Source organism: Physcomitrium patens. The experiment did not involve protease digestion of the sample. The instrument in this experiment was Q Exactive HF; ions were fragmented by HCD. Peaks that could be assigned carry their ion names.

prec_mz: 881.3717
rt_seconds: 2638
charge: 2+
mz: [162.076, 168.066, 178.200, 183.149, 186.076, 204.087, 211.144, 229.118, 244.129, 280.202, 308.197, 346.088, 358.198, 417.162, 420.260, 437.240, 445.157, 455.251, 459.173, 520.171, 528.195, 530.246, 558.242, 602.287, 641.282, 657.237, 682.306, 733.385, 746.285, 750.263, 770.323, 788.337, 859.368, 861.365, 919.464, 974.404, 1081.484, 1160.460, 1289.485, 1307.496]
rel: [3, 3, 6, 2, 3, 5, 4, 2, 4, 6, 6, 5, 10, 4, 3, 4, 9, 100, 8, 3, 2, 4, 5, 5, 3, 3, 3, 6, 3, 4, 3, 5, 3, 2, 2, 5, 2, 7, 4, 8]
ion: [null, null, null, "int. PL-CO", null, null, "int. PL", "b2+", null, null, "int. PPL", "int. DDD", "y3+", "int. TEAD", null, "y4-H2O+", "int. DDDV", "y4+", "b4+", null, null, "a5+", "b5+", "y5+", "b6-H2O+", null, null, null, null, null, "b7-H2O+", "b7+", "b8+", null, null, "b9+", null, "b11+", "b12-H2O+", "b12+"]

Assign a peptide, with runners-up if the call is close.
IDDDVTEADADM[+15.9949]PPLE (prob. 0.99)

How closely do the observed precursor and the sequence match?
Calculated m/z 881.3722 implies an error of -0.6 ppm.